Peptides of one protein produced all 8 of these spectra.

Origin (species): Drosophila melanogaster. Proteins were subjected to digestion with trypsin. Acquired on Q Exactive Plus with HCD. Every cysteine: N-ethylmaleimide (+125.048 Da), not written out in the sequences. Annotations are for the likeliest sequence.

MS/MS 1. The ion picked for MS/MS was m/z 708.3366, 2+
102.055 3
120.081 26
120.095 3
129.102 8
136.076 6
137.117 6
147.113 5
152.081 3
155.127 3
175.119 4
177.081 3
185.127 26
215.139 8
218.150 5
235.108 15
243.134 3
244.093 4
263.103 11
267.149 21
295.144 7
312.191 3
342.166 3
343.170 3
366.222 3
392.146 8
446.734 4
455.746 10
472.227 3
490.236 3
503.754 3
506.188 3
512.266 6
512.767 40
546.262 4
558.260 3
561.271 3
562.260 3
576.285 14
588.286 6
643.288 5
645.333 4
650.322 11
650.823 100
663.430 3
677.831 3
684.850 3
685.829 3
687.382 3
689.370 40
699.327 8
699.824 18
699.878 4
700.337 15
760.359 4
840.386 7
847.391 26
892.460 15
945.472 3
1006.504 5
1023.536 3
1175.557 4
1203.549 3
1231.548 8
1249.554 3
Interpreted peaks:
- y1, 185.127
- y4, 576.285
- y7^2+, 455.746
- y8^2+, 512.767
- y10^2+, 650.823
- b2, 263.103
- b3, 392.146
- b4, 506.188
- b7, 840.386
- b10, 1231.548
- a2, 235.108
- a10, 1203.549
- precursor-18^2+, 699.327
- precursor-17^2+, 699.824
- int(EN), 244.093
- imm. E, 102.055
- imm. F, 120.081
- imm. Y, 136.076
Best hit: DFENPAR(+10.01)PMYR(+10.01)
Confidence in the match: very high, 98%
Alternatives: n/a

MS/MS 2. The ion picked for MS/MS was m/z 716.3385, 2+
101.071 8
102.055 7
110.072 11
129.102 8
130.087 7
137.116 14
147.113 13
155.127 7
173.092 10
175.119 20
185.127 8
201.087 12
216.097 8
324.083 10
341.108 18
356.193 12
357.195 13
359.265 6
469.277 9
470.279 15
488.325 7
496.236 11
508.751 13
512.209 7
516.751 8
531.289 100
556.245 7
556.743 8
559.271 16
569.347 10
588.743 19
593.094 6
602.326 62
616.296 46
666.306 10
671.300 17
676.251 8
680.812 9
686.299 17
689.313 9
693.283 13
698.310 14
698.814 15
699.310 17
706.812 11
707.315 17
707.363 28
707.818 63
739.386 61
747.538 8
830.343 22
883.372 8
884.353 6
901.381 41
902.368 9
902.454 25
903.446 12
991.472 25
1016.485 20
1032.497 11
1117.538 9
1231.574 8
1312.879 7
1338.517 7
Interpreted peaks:
- y1, 175.119
- y5, 531.289
- y6, 602.326
- y7, 739.386
- y8, 902.454
- y9, 1016.485
- y9^2+, 508.751
- y10, 1117.538
- y10^2+, 559.271
- y11, 1231.574
- y11^2+, 616.296
- y12^2+, 680.812
- b2, 201.087
- b6, 693.283
- b7, 830.343
- b8, 901.381
- b5-18, 512.209
- b6-17, 676.251
- b8-18, 883.372
- b8-17, 884.353
- a2, 173.092
- precursor-17^2+, 707.818
- int(NT), 216.097
- imm. H, 110.072
Best hit: AQ(+0.98)NTNYHAPTSAR
Confidence in the match: very high, 99%
Alternatives: n/a

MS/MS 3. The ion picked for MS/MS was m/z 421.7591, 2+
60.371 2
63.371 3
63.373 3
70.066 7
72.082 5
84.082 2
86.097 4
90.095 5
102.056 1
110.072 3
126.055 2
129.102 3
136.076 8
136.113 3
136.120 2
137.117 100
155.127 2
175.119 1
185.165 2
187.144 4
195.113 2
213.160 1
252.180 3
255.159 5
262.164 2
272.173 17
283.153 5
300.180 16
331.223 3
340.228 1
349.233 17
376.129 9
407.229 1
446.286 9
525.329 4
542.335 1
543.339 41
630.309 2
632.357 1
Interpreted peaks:
- y1, 155.127
- y2, 252.180
- y3, 349.233
- y4, 446.286
- y5, 543.339
- y5^2+, 272.173
- y6^2+, 340.228
- b2, 300.180
- y1-18, 137.117
- y3-18, 331.223
- b2-17, 283.153
- int(PP), 195.113
- imm. P, 70.066
- imm. Y, 136.076
Best hit: YK(+8.01)PPPPK(+8.01)
Confidence in the match: very high, 99%
Alternatives: n/a

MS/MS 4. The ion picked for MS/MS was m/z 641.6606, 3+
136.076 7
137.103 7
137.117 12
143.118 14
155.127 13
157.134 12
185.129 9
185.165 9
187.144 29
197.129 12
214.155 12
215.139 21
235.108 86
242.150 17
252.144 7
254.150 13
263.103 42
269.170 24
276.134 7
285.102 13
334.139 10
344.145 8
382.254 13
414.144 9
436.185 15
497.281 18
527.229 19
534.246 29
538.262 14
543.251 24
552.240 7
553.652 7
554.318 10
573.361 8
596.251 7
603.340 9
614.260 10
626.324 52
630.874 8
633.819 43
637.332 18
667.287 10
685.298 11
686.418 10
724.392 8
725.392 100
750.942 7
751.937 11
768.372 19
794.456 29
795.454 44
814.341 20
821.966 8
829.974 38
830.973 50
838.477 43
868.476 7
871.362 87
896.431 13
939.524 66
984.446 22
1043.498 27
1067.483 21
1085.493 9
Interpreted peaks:
- y1, 155.127
- y2, 269.170
- y3, 382.254
- y4, 497.281
- y5, 626.324
- y6, 725.392
- y7, 838.477
- y8, 939.524
- b2, 285.102
- b3, 414.144
- b4, 527.229
- b5, 614.260
- b6, 685.298
- b7, 814.341
- b8, 871.362
- b8^2+, 436.185
- b9, 984.446
- b10, 1085.493
- b10^2+, 543.251
- y1-18, 137.117
- y2-17, 252.144
- b5-18, 596.251
- b6-18, 667.287
- b10-18, 1067.483
- b10-18^2+, 534.246
- int(IT-28), 187.144
- int(IT-18), 197.129
- int(IT), 215.139
- int(VED), 344.145
Best hit: M(+15.99)HEISAEGITLVEDINK(+8.01)
Confidence in the match: very high, 98%
Alternatives: n/a

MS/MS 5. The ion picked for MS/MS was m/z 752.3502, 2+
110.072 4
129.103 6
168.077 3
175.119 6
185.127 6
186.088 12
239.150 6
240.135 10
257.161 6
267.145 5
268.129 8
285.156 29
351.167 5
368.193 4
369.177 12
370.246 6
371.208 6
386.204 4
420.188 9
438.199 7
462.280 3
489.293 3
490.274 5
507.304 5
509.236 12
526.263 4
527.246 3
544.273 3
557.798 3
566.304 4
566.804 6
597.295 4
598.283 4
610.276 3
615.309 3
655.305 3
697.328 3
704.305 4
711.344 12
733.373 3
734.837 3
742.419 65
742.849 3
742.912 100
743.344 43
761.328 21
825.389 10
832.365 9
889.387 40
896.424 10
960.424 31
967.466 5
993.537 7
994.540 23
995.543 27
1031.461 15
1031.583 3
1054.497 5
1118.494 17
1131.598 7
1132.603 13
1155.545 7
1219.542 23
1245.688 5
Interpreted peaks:
- y1, 185.127
- y2, 371.208
- y5, 704.305
- y6, 761.328
- y7, 832.365
- y8, 889.387
- y9, 960.424
- y10, 1031.461
- y11, 1118.494
- y12, 1219.542
- y12^2+, 610.276
- b2, 186.088
- b3, 285.156
- b4, 386.204
- b6, 544.273
- b7, 615.309
- y6-64, 697.328
- y8-64, 825.389
- y9-64, 896.424
- y10-64, 967.466
- y11-64, 1054.497
- y12-64, 1155.545
- b2-18, 168.077
- b3-18, 267.145
- b3-17, 268.129
- b4-18, 368.193
- b4-17, 369.177
- b6-18, 526.263
- b6-17, 527.246
- b7-18, 597.295
- b7-17, 598.283
- b8-17, 655.305
- a3, 257.161
- precursor-18^2+, 743.344
Best hit: QGVTSAAGAGGM(+15.99)EWR(+10.01)
Confidence in the match: very high, 98%
Alternatives: n/a

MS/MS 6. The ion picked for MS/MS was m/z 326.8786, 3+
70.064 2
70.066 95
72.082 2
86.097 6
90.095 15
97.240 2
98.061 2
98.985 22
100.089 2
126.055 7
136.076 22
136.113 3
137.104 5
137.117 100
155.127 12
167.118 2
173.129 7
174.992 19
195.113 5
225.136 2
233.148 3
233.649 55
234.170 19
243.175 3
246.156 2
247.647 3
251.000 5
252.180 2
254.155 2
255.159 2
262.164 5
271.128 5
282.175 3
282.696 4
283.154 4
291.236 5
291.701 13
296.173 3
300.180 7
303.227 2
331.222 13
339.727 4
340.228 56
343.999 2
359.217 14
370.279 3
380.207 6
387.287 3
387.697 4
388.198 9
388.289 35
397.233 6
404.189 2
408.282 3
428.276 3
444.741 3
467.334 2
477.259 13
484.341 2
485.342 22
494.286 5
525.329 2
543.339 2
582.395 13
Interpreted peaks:
- y1, 155.127
- y2, 291.236
- y3, 388.289
- y4, 485.342
- y4^2+, 243.175
- y5, 582.395
- y5^2+, 291.701
- y6^2+, 340.228
- y7^2+, 408.282
- b2, 300.180
- b3, 397.233
- b4, 494.286
- b4^2+, 247.647
- b5^2+, 296.173
- y1-18, 137.117
- y3-18, 370.279
- y4-18, 467.334
- b2-17, 283.154
- b3-17, 380.207
- b4-17, 477.259
- int(K(+8.01)PP), 331.222
- int(K(+8.01)PPP), 428.276
- int(PPPPK(+8.01)), 525.329
- imm. P, 70.064
- imm. Y, 136.076
Best hit: YK(+8.01)PPPPK(+8.01)K(+8.01)
Confidence in the match: very high, 99%
Alternatives: n/a

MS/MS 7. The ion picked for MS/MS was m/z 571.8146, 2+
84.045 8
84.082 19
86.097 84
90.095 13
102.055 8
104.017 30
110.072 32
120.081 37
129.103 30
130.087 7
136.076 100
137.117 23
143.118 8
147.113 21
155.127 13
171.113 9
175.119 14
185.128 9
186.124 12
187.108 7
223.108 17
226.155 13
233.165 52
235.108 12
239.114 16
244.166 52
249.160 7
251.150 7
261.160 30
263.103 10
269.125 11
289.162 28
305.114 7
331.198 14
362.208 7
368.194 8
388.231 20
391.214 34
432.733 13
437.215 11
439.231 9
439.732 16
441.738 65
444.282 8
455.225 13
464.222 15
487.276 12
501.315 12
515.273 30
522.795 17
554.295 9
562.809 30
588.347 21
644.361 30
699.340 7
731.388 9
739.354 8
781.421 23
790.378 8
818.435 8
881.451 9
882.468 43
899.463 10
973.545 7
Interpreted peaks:
- y1, 147.113
- y2, 244.166
- y3, 331.198
- y4, 444.282
- y6, 644.361
- y7, 781.421
- y7^2+, 391.214
- y8, 882.468
- y8^2+, 441.738
- y9^2+, 515.273
- b2, 261.160
- b3, 362.208
- b6, 699.340
- b8, 899.463
- y1-18, 129.103
- y1-17, 130.087
- y2-18, 226.155
- y8-18^2+, 432.733
- b8-18, 881.451
- a2, 233.165
- precursor-18^2+, 562.809
- int(TH), 239.114
- imm. K-17, 84.082
- imm. L/I, 86.097
- imm. H, 110.072
- imm. F, 120.081
Best hit: LFTHAQ(+0.98)LSPK
Confidence in the match: very high, 98%
Alternatives: n/a

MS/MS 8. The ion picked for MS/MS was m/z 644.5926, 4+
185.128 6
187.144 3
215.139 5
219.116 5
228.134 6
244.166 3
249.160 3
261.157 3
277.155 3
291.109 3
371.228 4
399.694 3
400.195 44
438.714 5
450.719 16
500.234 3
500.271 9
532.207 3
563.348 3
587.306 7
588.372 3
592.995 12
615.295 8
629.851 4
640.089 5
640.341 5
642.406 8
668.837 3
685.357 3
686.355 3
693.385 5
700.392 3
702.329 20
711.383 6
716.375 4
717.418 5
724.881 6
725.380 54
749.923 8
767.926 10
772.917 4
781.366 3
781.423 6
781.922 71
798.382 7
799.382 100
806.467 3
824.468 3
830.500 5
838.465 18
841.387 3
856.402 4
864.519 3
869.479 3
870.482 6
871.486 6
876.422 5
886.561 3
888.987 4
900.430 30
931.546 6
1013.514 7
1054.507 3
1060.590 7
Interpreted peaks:
- y1, 185.128
- y3, 371.228
- y4, 500.271
- y5, 615.295
- y6, 702.329
- y7, 799.382
- y7^2+, 400.195
- y8, 900.430
- y8^2+, 450.719
- y9, 1013.514
- b5, 642.406
- b10^2+, 587.306
- b12^2+, 725.380
- b13^2+, 781.922
- b14^2+, 838.465
- b15^2+, 888.987
- b15^3+, 592.995
- y7-18, 781.366
- b12-18^2+, 716.375
- b13-18^2+, 772.917
- precursor-18^4+, 640.089
- precursor-17^4+, 640.341
- int(IT-28), 187.144
- int(IT), 215.139
- int(IY-28), 249.160
- int(IY), 277.155
- int(PTM(+15.99)DA), 532.207
Best hit: K(+8.01)R(+10.01)EPLPTM(+15.99)DAIYLITPSDESVR(+10.01)
Confidence in the match: very high, 98%
Alternatives: n/a

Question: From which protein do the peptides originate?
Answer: Protein ROP (Rop, Q07327).

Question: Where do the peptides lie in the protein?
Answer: YKPPPPK (18-24), YKPPPPKK (18-25), QGVTSAAGAGGMEWR (26-40), MHEISAEGITLVEDINK (58-74), KREPLPTMDAIYLITPSDESVR (75-96), DFENPARPMYR (101-111), LFTHAQLSPK (435-444), AQNTNYHAPTSAR (514-526).

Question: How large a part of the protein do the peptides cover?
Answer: Residues covered: 96; residues in the protein: 597; coverage: 16%.